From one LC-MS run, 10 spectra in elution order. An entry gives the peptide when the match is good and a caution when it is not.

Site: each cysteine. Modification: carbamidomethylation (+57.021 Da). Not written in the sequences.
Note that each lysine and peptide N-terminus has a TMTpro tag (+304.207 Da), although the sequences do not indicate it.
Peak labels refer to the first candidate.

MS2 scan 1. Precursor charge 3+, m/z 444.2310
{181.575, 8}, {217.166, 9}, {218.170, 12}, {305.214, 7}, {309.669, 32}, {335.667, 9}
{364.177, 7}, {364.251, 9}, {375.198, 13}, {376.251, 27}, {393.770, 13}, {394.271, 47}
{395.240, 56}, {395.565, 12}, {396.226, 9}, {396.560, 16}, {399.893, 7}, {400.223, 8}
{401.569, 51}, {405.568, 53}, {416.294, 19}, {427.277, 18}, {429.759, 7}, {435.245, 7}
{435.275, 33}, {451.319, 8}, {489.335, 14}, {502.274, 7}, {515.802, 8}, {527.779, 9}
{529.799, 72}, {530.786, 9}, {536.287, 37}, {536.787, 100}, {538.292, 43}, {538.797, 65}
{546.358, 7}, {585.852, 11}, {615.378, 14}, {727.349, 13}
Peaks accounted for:
375.198 y3 +AER
309.669 y5^2 +SR
376.251 b1 +A
489.335 b2 +L
546.358 b3 +G
615.378 b4-H3PO4
429.759 b6-H3PO4^2
529.799 b8-H3PO4^2
305.214 tag ion
Peptide: ALGS(ph)SRAER
Conf.: very likely
Close rivals: ALGSS(ph)RAER (long shot)

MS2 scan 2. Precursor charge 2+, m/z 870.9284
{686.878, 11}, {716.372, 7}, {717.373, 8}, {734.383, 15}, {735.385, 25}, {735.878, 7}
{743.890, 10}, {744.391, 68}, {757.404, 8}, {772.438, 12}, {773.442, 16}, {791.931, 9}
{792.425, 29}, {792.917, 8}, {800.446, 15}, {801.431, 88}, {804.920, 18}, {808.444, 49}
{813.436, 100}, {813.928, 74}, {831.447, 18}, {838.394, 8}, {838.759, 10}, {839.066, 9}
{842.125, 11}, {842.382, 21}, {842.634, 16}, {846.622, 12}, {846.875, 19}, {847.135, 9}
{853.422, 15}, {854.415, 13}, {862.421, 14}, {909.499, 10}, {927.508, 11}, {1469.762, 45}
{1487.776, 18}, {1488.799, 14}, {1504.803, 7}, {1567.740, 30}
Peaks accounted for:
734.383 y6
716.372 y6-H2O
853.422 y7-H2O
854.415 y7-NH3
772.438 b4-H3PO4
909.499 b5-H3PO4
862.421 p-NH3^2
Peptide: RQNS(ph)HPYLADR
Conf.: toss-up

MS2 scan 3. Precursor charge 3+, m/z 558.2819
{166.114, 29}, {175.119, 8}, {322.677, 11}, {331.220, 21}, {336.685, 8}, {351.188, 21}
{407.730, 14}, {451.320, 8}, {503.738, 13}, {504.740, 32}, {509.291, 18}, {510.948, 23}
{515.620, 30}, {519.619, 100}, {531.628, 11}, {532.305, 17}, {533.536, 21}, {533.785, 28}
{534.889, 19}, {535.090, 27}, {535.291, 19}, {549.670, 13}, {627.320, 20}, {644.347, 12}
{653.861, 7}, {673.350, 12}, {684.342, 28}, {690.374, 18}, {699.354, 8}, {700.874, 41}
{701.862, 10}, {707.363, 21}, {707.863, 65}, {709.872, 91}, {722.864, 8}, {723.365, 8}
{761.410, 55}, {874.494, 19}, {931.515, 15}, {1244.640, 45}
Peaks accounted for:
175.119 y1 +R
331.220 y2 +R
166.114 y2^2
644.347 y5 +PSE
322.677 y5^2
351.188 y6^2 +G
407.730 y7^2 +L
627.320 y5-NH3
684.342 y6-NH3
532.305 b3-H3PO4
690.374 b5-H3PO4
761.410 b6-H3PO4
874.494 b7-H3PO4
931.515 b8-H3PO4
1244.640 b11-H3PO4
700.874 b12-H3PO4^2
Peptide: T(ph)GSTGALGPSERR
Conf.: likely
Close rivals: TGS(ph)TGALGPSERR (long shot)

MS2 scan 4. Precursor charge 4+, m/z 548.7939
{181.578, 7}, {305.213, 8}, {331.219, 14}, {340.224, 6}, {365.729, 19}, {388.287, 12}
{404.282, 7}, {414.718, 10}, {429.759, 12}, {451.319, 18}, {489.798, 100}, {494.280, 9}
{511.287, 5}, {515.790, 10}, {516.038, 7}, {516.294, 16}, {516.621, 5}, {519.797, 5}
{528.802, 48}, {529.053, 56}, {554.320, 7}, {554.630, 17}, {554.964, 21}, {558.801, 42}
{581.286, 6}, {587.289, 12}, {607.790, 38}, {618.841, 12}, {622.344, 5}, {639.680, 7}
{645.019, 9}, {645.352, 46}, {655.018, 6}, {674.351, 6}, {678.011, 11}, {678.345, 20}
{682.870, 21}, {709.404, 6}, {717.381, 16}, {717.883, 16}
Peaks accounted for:
451.319 y1 +K
709.404 y3 +EE
489.798 y5^2 +LR
554.320 y6^2 +E
618.841 y7^2 +E
682.870 y8^2 +Q
404.282 b1 +V
331.219 b3^2 +TR
414.718 b4^2 +S(ph)
607.790 b7^2 +QEE
581.286 b11^3
674.351 y8-NH3^2
717.381 y9-H3PO4^2
365.729 b4-H3PO4^2
429.759 b5-H3PO4^2
494.280 b6-H3PO4^2
558.801 b7-H3PO4^2
305.213 tag ion
717.883 y9-H3PO4^2 13C
Peptide: VTRS(ph)QEELREEK
Conf.: near certain

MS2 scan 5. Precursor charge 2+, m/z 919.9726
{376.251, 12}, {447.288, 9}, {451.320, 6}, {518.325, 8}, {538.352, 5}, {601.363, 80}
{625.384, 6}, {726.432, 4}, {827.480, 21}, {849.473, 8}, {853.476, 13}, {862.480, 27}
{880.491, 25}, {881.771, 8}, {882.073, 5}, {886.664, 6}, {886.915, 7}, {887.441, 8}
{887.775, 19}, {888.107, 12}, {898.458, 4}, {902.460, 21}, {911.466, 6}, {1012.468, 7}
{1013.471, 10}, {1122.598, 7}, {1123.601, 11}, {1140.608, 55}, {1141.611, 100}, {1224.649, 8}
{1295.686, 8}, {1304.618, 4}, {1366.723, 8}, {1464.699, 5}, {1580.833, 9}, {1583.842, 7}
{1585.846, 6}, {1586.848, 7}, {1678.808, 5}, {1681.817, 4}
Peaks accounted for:
451.320 y1 +K
538.352 y2 +S
625.384 y3 +S
726.432 y4 +T
827.480 y5 +T
1140.608 y8 +PTD
376.251 b1 +A
447.288 b2 +A
518.325 b3 +A
1012.468 b7
1122.598 y8-H2O
601.363 b4-H3PO4
911.466 p-NH3^2
Peptide: AAAT(ph)PTDTTSSK
Conf.: near certain

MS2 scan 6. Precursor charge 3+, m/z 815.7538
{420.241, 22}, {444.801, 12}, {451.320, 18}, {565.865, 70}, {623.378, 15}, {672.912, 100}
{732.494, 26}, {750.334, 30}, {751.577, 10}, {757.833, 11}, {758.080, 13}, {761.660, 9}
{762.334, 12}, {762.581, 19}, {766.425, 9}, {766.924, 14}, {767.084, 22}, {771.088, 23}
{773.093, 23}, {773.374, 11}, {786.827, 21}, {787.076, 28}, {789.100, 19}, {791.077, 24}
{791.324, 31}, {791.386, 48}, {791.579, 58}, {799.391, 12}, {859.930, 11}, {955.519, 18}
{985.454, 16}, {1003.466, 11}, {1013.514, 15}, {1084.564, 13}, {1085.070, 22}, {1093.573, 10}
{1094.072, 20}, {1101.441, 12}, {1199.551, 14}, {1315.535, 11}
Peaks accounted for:
451.320 y1 +K
732.494 y4 +PLA
444.801 y5^2 +R
565.865 y7^2 +LE
623.378 y8^2 +D
672.912 y9^2 +V
1013.514 y16^2
420.241 b1 +D
1101.441 b8
1315.535 b10 +VD
791.386 b6-H3PO4
1003.466 b8-H3PO4
Peptide: DASGSS(ph)PDVDLERPLAK
Conf.: likely
Close rivals: DASGS(ph)SPDVDLERPLAK (long shot); DAS(ph)GSSPDVDLERPLAK (long shot)

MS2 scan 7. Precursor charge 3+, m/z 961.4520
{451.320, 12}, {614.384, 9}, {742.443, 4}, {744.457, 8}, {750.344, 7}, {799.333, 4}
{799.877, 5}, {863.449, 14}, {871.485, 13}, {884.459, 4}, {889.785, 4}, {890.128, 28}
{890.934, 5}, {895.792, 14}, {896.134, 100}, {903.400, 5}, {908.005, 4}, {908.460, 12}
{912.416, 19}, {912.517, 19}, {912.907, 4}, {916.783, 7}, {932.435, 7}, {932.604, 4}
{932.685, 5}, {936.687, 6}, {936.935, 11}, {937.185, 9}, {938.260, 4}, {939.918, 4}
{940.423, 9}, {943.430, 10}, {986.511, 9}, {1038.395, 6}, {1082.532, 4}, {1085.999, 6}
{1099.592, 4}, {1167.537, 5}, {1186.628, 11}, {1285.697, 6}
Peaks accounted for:
451.320 y1 +K
614.384 y2 +Y
742.443 y3 +Q
871.485 y4 +E
986.511 y5 +D
1099.592 y6 +L
1186.628 y7 +S
1285.697 y8 +V
799.333 b12^2
1082.532 b7-H3PO4
750.344 b12-H3PO4^2
799.877 b13-H3PO4^2
939.918 b15-H2O^2
1085.999 b18-H3PO4^2
1167.537 b19-H3PO4^2
940.423 b15-H2O^2 13C
Peptide: RTGS(ph)NIS(ph)GASSDVSLDEQYK
Conf.: long shot
Close rivals: RTGS(ph)NISGAS(ph)SDVSLDEQYK (long shot); RTGSNIS(ph)GAS(ph)SDVSLDEQYK (long shot); RTGS(ph)NISGASS(ph)DVSLDEQYK (long shot)

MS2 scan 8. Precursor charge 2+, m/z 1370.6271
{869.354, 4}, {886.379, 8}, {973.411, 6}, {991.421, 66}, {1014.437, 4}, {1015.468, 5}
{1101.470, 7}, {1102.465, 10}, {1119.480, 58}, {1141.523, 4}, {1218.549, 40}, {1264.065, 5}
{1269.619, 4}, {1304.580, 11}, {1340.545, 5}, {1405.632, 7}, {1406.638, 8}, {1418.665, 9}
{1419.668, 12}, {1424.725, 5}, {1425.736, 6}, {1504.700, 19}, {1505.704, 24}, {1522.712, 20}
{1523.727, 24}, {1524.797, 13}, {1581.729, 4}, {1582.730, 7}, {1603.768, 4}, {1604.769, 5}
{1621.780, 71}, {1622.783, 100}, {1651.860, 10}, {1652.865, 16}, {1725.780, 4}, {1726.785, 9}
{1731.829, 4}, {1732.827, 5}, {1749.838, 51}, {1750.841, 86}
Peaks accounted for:
991.421 y9
1119.480 y10 +Q
1218.549 y11 +V
1418.665 y13 +TV
1581.729 y14 +Y
1725.780 y16 +GS
1522.712 b11
1621.780 b12 +V
1749.838 b13 +Q
973.411 y9-H2O
1101.470 y10-H2O
1141.523 b8-H2O
1304.580 b9-H2O
1405.632 b10-H2O
1424.725 b11-H3PO4
1504.700 b11-H2O
1603.768 b12-H2O
1651.860 b13-H3PO4
1731.829 b13-H2O
1406.638 b10-H2O 13C
1419.668 y13 13C
1425.736 b11-H3PO4 13C
1505.704 b11-H2O 13C
1523.727 b11 13C
1604.769 b12-H2O 13C
1622.783 b12 13C
1652.865 b13-H3PO4 13C
1732.827 b13-H2O 13C
1750.841 b13 13C
Peptide: QLSS(ph)SQGSYTVVQPTDDSLEQS
Conf.: long shot
Close rivals: QLSSS(ph)QGSYTVVQPTDDSLEQS (long shot); QLS(ph)SSQGSYTVVQPTDDSLEQS (long shot)

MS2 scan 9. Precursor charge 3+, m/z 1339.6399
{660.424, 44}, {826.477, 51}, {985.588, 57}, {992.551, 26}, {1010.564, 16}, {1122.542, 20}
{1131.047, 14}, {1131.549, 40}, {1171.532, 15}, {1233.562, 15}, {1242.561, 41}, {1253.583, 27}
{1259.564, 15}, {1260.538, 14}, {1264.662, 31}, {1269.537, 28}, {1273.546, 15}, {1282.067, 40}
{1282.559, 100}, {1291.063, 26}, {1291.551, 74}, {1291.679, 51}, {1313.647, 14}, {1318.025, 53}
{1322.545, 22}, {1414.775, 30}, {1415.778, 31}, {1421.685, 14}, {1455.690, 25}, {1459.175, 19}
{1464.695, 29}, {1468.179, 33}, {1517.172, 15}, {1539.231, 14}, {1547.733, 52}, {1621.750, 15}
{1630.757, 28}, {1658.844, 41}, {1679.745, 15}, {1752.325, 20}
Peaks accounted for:
826.477 y8
1010.564 y10 +PS
660.424 b3 +LLE
985.588 b6 +PLD
1414.775 b11
1658.844 b13 +ED
992.551 y10-H2O
1264.662 y13-H3PO4
1131.047 y24-H3PO4^2
1171.532 y24-NH3^2
1679.745 b31-NH3^2
1415.778 b11 13C
Peptide: LLEPLDLSGGDEDEGEAAGGPRGDNAS(ph)PSPSGTPLVR
Conf.: toss-up
Close rivals: LLEPLDLSGGDEDEGEAAGGPRGDNASPS(ph)PSGTPLVR (long shot)

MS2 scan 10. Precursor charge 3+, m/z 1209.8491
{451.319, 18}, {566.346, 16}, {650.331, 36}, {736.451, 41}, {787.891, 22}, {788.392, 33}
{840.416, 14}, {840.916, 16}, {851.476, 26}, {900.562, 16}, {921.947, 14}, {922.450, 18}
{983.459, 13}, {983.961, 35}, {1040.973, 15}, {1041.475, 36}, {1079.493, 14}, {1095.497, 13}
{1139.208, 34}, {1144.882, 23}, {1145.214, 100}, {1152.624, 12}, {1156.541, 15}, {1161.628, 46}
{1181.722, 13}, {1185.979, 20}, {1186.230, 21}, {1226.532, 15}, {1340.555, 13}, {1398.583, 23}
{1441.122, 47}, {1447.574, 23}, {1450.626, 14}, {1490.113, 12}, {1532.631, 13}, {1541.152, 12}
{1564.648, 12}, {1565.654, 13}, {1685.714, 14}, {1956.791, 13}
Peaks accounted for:
787.891 y14^2
983.459 y17^2 +EFD
1040.973 y18^2 +D
650.331 b3 +TED
1079.493 b7
1564.648 b11-H3PO4
788.392 y14^2 13C
1041.475 y18^2 13C
1565.654 b11-H3PO4 13C
Peptide: TEDGGWEWS(ph)DDEFDEESEEGRAAISQLR
Conf.: toss-up

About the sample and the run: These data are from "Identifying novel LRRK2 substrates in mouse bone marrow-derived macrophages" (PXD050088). The sample was prepared from Mus musculus. The sample: material: bone marrow-derived macrophages. Proteolytic enzyme: trypsin. Instrument: Orbitrap Eclipse (fragmentation by CID).